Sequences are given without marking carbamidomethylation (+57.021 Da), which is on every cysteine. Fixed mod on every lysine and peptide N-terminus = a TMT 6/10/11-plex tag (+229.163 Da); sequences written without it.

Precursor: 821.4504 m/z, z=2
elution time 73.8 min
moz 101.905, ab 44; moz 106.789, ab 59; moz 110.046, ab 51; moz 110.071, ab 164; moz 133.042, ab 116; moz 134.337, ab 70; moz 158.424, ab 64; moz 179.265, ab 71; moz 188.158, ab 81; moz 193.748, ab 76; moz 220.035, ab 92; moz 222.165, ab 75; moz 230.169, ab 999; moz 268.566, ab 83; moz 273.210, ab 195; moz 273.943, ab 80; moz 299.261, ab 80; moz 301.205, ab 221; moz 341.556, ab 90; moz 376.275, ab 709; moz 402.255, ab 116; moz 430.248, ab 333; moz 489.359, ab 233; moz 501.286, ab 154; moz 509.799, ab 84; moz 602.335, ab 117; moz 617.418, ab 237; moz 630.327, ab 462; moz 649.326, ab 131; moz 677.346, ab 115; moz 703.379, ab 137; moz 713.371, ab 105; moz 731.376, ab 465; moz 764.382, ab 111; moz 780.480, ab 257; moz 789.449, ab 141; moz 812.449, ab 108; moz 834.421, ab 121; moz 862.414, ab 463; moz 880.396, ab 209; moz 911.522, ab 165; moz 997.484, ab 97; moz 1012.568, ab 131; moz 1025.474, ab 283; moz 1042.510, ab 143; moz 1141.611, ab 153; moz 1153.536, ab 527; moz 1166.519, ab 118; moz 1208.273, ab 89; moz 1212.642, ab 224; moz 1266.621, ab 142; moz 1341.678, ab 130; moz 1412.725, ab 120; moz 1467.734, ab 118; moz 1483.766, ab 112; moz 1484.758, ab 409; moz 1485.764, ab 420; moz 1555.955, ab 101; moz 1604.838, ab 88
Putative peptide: AEAETMYQIK
Reliability: near certain
Close rivals: -
Modified residues: only the fixed ones | Formula: C67[13C]8H122N14[15N]2O22S | Error: +0.8 ppm | Share of listed intensity explained: 66% | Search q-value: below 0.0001
Ions assigned:
moz 101.905, ab 44, ann unknown; moz 106.789, ab 59, ann unknown; moz 110.046, ab 51, ann unknown; moz 110.071, ab 164, ann unknown; moz 133.042, ab 116, ann unknown; moz 134.337, ab 70, ann unknown; moz 158.424, ab 64, ann unknown; moz 179.265, ab 71, ann unknown; moz 188.158, ab 81, ann unknown; moz 193.748, ab 76, ann unknown; moz 220.035, ab 92, ann unknown; moz 222.165, ab 75, ann unknown; moz 230.169, ab 999, ann intact tag; moz 268.566, ab 83, ann unknown; moz 273.210, ab 195, ann a1; moz 273.943, ab 80, ann unknown; moz 299.261, ab 80, ann unknown; moz 301.205, ab 221, ann b1; moz 341.556, ab 90, ann unknown; moz 376.275, ab 709, ann y1; moz 402.255, ab 116, ann a2; moz 430.248, ab 333, ann b2; moz 489.359, ab 233, ann y2; moz 501.286, ab 154, ann b3; moz 509.799, ab 84, ann unknown; moz 602.335, ab 117, ann a4; moz 617.418, ab 237, ann y3; moz 630.327, ab 462, ann b4; moz 649.326, ab 131, ann unknown; moz 677.346, ab 115, ann unknown; moz 703.379, ab 137, ann a5; moz 713.371, ab 105, ann b5-H2O; moz 731.376, ab 465, ann b5; moz 764.382, ab 111, ann unknown; moz 780.480, ab 257, ann y4; moz 789.449, ab 141, ann unknown; moz 812.449, ab 108, ann precursor-H2O++; moz 834.421, ab 121, ann a6; moz 862.414, ab 463, ann b6; moz 880.396, ab 209, ann unknown; moz 911.522, ab 165, ann y5; moz 997.484, ab 97, ann a7; moz 1012.568, ab 131, ann y6; moz 1025.474, ab 283, ann b7; moz 1042.510, ab 143, ann unknown; moz 1141.611, ab 153, ann y7; moz 1153.536, ab 527, ann b8; moz 1166.519, ab 118, ann unknown; moz 1208.273, ab 89, ann unknown; moz 1212.642, ab 224, ann y8; moz 1266.621, ab 142, ann b9; moz 1341.678, ab 130, ann y9; moz 1412.725, ab 120, ann unknown; moz 1467.734, ab 118, ann unknown; moz 1483.766, ab 112, ann unknown; moz 1484.758, ab 409, ann unknown; moz 1485.764, ab 420, ann unknown; moz 1555.955, ab 101, ann unknown; moz 1604.838, ab 88, ann unknown

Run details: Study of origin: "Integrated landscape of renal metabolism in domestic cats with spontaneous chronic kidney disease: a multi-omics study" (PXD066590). Biological source: Felis catus. The study profiles metabolic reprogramming in the kidneys of domestic cats with spontaneous chronic kidney disease, comparing healthy controls, early-stage (IRIS 1/2) and late-stage (IRIS 3/4) CKD. Renal cortex and medulla proteomes were measured with TMT 6-plex multiplexing, with pooled reference channels in every set, alongside serum metabolomics and tissue RNA-seq. The sample: material: kidney cortex. The peptides result from digestion with trypsin. The instrument was Orbitrap Fusion Lumos.